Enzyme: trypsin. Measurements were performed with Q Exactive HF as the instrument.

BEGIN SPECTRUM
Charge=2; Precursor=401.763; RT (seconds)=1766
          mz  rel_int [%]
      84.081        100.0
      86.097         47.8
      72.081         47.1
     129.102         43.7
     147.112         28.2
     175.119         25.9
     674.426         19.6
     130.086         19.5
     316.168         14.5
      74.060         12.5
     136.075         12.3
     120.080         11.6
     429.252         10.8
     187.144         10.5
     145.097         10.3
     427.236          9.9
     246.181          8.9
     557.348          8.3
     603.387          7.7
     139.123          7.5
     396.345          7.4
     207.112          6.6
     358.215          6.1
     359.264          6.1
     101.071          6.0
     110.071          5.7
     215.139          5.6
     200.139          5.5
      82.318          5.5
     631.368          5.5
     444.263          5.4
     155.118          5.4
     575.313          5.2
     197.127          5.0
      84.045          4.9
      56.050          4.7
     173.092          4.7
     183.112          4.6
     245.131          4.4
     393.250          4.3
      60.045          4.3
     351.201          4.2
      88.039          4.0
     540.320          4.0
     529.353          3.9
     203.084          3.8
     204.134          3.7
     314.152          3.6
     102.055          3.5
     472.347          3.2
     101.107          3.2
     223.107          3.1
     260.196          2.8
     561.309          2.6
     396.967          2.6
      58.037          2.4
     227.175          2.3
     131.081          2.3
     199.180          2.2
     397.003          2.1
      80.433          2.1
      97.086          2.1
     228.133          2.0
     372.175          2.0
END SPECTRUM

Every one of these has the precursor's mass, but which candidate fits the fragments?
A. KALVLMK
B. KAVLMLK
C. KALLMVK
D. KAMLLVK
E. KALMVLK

Final answer: D, KAMLLVK.

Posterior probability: 99%
Ion assignments:
147.11: y1
246.18: y2
359.26: y3
472.35: y4
603.39: y5
674.43: y6
200.14: b2
444.26: b4
557.35: b5
129.10: y1-H2O
130.09: y1-NH3
183.11: b2-NH3
314.15: b3-NH3
427.24: b4-NH3
540.32: b5-NH3
101.11: a1
529.35: a5
393.25: precursor-NH3++
316.17: internal-AML
358.22: internal-MLL
429.25: internal-AMLL
72.08: immonium V
84.08: immonium K-NH3
86.10: immonium L/I